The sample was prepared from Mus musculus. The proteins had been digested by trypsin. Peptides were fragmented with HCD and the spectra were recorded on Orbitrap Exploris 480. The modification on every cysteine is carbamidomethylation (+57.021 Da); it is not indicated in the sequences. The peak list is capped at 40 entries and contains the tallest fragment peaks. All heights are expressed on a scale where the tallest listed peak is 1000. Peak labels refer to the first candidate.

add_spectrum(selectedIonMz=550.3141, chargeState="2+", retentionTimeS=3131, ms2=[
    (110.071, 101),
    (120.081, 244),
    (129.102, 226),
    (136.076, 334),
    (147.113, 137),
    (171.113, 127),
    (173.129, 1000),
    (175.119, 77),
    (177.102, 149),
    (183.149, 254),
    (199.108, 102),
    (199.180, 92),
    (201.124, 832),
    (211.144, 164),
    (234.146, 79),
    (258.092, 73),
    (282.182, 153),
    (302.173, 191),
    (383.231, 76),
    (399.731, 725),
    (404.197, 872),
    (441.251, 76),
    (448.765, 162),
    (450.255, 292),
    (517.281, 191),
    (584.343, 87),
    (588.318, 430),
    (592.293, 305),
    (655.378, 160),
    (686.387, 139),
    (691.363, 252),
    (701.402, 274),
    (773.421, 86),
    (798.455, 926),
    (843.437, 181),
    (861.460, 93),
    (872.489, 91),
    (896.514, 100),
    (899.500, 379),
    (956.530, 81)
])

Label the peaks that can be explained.
147.11 y1 +K, 404.20 y3 +PC, 517.28 y4 +L, 588.32 y5 +A, 701.40 y6 +L, 798.46 y7 +P, 399.73 y7++, 899.50 y8 +T, 450.26 y8++, 201.12 b2 +SI, 302.17 b3 +T, 129.10 y1-H2O, 441.25 y8-H2O++, 173.13 a2, 171.11 int TP-CO, 183.15 int PL-CO, 199.11 int TP, 211.14 int PL, 258.09 int PC, 282.18 int PLA, 383.23 int TPLA

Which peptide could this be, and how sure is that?
SITPLALPCK (prob. 0.99)

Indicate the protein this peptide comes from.
Tensin-3 (Tns3, Q5SSZ5), residues 1263 to 1272.

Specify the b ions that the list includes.
b2 and b3.

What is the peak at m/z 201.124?
Ion b2 is the peak at m/z 201.124: the first 2 residues (SI), charge 1+.